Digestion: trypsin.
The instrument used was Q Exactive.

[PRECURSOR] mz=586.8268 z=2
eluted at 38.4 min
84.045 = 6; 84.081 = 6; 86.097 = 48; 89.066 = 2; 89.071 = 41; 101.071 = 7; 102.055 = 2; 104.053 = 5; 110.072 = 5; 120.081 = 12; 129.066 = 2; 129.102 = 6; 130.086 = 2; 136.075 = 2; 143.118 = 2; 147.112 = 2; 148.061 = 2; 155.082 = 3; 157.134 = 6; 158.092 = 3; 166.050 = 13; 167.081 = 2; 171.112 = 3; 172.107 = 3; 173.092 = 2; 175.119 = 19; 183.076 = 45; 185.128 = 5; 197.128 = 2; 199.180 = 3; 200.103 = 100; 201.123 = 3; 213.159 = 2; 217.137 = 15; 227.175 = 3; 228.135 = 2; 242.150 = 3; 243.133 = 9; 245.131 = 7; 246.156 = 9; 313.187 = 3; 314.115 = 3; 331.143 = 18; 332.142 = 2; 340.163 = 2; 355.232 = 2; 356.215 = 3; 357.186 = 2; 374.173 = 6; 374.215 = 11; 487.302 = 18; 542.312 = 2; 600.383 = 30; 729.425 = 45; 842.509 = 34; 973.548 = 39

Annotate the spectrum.
175.119: y1 +R; 246.156: y2 +A; 374.215: y3 +Q; 487.302: y4 +L; 600.383: y5 +L; 729.425: y6 +E; 842.509: y7 +L; 973.548: y8 +M; 200.103: b2 +AQ; 331.143: b3 +M; 158.092: y1-NH3; 357.186: y3-NH3; 356.215: y6-H2O^2; 183.076: b2-NH3; 314.115: b3-NH3; 172.107: a2; 199.180: int(LL-CO); 217.137: int(ML-CO); 227.175: int(LL); 242.150: int(LQ); 243.133: int(LE); 245.131: int(ML); 313.187: int(LQA); 355.232: int(LLQ); 374.173: int(MLE); 84.045: imm E-H2O; 86.097: imm L/I; 101.071: imm Q; 102.055: imm E; 104.053: imm M

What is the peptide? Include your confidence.
AQMLELLQAR
Estimated confidence: 99%
Not ruled out: none close

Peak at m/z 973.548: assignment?
What appears at m/z 973.548 is y8, namely the last 8 residues (MLELLQAR), charge 1+.